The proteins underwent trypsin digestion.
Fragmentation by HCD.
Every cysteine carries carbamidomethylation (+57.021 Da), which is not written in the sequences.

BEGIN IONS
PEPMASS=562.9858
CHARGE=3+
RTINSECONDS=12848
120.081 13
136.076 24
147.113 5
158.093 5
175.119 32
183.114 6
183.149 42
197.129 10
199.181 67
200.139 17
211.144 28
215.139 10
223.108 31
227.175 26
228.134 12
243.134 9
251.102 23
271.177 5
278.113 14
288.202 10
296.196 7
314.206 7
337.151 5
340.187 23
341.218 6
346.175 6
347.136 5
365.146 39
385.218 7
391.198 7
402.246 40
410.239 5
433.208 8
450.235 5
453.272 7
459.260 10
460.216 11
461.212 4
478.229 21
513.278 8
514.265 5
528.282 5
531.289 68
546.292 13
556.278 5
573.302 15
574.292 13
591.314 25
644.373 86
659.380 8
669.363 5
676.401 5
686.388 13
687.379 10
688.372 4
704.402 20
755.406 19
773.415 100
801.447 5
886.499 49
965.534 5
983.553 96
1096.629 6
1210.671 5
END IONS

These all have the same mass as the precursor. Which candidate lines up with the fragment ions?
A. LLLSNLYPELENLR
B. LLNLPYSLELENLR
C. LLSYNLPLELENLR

It is C, LLSYNLPLELENLR. The matched b and y ions number 7 for A, 10 for B and 16 for C.

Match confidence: confident, 99%
Interpreted peaks: y6 at 773.415, y8 at 983.553, y5 at 644.373, y4 at 531.289, a2 at 199.181, y7 at 886.499, LP-CO internal at 183.149, y3 at 402.246, SYN internal at 365.146, y1 at 175.119, SY-CO internal at 223.108, LP internal at 211.144, b2 at 227.175, b5 at 591.314, Imm-Y at 136.076, PLE internal at 340.187, SY internal at 251.102, LSYN internal at 478.229, b6 at 704.402, y6-H2O at 755.406, NL-CO internal at 200.139, b5-H2O at 573.302, YN internal at 278.113, b5-NH3 at 574.292, b6-H2O at 686.388, NL internal at 228.134, y2 at 288.202, LE-CO internal at 215.139, y11 2+ at 687.379, b4-H2O at 459.260, LE internal at 243.134, y4-H2O at 513.278, b3-H2O at 296.196, y3-NH3 at 385.218, LPLE internal at 453.272, b3 at 314.206, YNL internal at 391.198, y9 at 1096.629, SYN-H2O internal at 347.136, y10 at 1210.671, y8-H2O at 965.534, y4-NH3 at 514.265, b7 at 801.447, y1-NH3 at 158.093, a6 at 676.401, y2-NH3 at 271.177